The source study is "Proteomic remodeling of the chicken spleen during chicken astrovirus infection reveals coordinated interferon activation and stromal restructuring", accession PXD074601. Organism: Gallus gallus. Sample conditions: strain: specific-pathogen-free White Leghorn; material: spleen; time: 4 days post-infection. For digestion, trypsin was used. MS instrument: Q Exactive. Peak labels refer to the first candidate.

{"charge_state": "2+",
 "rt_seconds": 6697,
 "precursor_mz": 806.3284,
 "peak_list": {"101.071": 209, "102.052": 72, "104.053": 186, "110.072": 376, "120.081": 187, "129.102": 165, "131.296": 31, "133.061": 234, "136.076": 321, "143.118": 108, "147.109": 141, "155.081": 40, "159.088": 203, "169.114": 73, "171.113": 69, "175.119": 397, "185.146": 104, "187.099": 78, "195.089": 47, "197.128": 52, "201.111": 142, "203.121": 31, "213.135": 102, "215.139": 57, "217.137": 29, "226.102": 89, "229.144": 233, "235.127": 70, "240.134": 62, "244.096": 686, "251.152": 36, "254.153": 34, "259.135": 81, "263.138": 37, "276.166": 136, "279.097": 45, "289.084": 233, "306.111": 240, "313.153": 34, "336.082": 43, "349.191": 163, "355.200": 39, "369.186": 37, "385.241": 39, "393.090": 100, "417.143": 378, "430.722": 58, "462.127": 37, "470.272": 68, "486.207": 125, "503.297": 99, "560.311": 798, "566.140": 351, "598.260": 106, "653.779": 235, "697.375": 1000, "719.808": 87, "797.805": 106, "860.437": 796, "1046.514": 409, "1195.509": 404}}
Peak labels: 175.119 y(1); 276.166 y(2); 503.297 y(4); 560.311 y(5); 697.375 y(6); 349.191 y(6)^2+; 860.437 y(7); 430.722 y(7)^2+; 1046.514 y(8); 1195.509 y(9); 598.260 y(9)^2+; 719.808 y(11)^2+; 289.084 b(2); 417.143 b(3); 566.140 b(4); 653.779 y(10)-NH3^2+; 797.805 prec-NH3^2+; 195.089 HG internal; 197.128 IT-H2O internal; 215.139 IT internal; 336.082 C[Methylthio]W internal; 393.090 DQC[Methylthio] internal; 101.071 imm. Q; 104.053 imm. M; 110.072 imm. H; 136.076 imm. Y
Top candidate: [Acetyl]-MDQC[Methylthio]WYHGNITR (99%)
Modifications: acetylation on the N-terminus and methylthio (MMTS) blocking on C4
Molecular formula: C68H98N20O20S3
Calculated monoisotopic mass: 1610.6428 Da
Precursor error: -0.4 ppm
Explained intensity: 65%
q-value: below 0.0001